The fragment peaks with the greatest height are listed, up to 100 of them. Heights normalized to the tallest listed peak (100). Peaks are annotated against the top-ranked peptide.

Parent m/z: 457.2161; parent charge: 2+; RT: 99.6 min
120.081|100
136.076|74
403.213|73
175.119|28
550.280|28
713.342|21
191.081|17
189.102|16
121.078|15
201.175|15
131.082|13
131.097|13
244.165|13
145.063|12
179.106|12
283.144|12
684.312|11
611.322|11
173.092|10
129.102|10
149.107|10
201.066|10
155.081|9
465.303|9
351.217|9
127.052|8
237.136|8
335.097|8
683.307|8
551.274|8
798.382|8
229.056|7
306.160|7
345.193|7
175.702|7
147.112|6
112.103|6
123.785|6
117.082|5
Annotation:
175.12 → y(1) +R
306.16 → y(2) +M
403.21 → y(3) +P
550.28 → y(4) +F
713.34 → y(5) +Y
173.09 → a(2)
120.08 → imm(F)
136.08 → imm(Y)
Putative IDs:
1) EAYFPMR (very strong, 98%)
Modified residues: none
Calculated monoisotopic mass: 912.4164 Da
Precursor mass error: +1.4 ppm
Share of listed intensity explained: 52%
Bonds covered: 5 of 6
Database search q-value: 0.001
Measured neutral mass: 912.418 Da

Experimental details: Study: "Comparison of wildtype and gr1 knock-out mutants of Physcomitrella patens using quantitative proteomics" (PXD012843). Sample: Physcomitrium patens. Experimental condition: material: protonema; treatment: low light; mixed genotypes: wild type background (plastid roGFP2 sensor line) and gr1 knockout. Proteins were subjected to digestion with trypsin. Which instrument and fragmentation? Q Exactive and HCD.